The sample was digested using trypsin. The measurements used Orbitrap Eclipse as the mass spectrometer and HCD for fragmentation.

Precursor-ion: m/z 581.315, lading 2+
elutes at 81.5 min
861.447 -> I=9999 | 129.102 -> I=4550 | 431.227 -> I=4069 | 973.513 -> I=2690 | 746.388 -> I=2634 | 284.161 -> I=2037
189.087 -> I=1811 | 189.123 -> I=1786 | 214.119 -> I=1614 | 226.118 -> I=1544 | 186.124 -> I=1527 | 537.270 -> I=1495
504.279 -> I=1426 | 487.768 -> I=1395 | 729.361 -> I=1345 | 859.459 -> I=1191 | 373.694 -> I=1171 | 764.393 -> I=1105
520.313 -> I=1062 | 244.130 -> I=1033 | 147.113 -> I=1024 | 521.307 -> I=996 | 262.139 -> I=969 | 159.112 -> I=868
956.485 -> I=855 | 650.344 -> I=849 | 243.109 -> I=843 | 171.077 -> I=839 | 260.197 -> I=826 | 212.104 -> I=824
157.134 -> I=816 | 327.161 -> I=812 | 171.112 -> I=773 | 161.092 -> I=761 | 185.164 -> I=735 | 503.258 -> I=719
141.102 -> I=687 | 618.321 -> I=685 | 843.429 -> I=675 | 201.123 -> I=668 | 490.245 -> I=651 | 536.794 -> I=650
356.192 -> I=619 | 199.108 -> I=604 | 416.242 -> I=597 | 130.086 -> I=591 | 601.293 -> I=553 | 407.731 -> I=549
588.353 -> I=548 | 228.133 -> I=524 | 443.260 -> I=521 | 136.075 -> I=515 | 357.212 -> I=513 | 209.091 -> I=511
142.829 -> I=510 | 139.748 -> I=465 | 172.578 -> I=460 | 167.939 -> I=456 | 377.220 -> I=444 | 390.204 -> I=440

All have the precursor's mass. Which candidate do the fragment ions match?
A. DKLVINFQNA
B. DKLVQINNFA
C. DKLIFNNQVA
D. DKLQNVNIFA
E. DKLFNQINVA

DKLFNQINVA, listed as E.

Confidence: 0.99
Ions assigned: 171.112 y2-H2O, 189.123 y2, 226.118 b2-H2O, 244.130 b2, 356.192 int. NQI, 357.212 b3, 373.694 b6^2+, 416.242 y4, 503.258 int. LFNQ, 504.279 b4, 536.794 b9^2+, 601.293 b5-NH3, 618.321 b5, 729.361 b6-NH3, 746.388 b6, 859.459 b7, 956.485 b8-NH3, 973.513 b8